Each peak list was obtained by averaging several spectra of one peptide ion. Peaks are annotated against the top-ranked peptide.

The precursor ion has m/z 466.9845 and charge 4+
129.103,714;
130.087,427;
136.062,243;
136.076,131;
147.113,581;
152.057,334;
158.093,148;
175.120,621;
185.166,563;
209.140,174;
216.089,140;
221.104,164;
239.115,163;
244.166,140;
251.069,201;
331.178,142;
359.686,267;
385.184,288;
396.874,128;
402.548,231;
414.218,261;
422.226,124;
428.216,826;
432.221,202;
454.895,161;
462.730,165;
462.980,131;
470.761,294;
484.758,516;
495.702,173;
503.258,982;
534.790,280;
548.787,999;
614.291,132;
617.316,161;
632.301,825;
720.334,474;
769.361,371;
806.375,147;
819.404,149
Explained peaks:
* 158.093 = y1-NH3
* 175.120 = y1
* 359.686 = b5++
* 385.184 = y6++
* 428.216 = b6++
* 432.221 = y3
* 454.895 = b10+++
* 462.730 = parent-NH3++++
* 462.980 = parent-NH3++++ isotope
* 484.758 = b7++
* 503.258 = y4
* 548.787 = b8++
* 614.291 = y5-H2O
* 617.316 = b9++
* 632.301 = y5
* 769.361 = y6
Best candidate: RRFEEHLQHEAQER 99%
PTMs: none | Formula: C78H121N29O25 | Intensity explained: 52% | Backbone bonds with an ion: 8 of 13 | Stretches of unproven order: R1-E5, Q12-E13

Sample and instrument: The biological material was derived from Escherichia coli. The experiment used HCD for fragmentation.